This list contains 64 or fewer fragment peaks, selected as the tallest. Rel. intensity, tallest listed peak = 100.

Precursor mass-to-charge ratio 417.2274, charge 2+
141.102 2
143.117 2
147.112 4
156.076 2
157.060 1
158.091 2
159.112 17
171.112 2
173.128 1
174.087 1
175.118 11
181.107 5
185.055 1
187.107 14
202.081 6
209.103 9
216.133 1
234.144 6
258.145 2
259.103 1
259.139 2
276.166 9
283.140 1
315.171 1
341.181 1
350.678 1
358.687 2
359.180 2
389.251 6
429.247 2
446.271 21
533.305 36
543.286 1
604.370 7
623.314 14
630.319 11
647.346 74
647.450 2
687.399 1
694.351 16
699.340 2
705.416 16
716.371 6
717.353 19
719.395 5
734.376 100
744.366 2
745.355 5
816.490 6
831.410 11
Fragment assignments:
175.12  y1+ +R
276.17  y2+ +T
389.25  y3+ +I
446.27  y4+ +G
533.31  y5+ +S
647.35  y6+ +N
734.38  y7+ +S
187.11  b2+ +VS
158.09  y1-NH3+
259.14  y2-NH3+
429.25  y4-NH3+
630.32  y6-NH3+
315.17  y6-H2O++
716.37  y7-H2O+
717.35  y7-NH3+
358.69  y7-H2O++
359.18  y7-NH3++
283.14  b3-H2O+
159.11  a2+
143.12  internal-GI-CO
171.11  internal-GI
174.09  internal-SN-CO
202.08  internal-SN
258.15  internal-SGI
259.10  internal-NSG
Rank 1: VSNSGITR 99%
PTMs: none
Elemental formula: C33H60N12O13
Precursor mass error: -0.0 ppm
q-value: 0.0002
Organism: Homo sapiens
Neutral mass: 832.440 Da
Order taken from the database: none

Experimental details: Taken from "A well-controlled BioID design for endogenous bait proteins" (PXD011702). In terms of species, the sample is from Homo sapiens. HCT116 cells, doxorubicin 1 µM and biotin 50 µM for 24 h, RIPA lysis, streptavidin bead enrichment of biotinylated proteins, on-bead trypsin digestion, label-free LC-MS/MS on Q Exactive (HCD). The sample: strain: HCT116; material: cells; treatment: doxorubicin and biotin; dose: doxorubicin 1 µM; biotin 50 µM; time: 24 h; medium: McCoy's 5A with dialyzed FBS; extract: streptavidin enrichment of biotinylated proteins. Digestion enzyme: trypsin. MS used: Q Exactive. Multiply charged fragments may be listed at their singly charged m/z, since the data were charge-deconvoluted.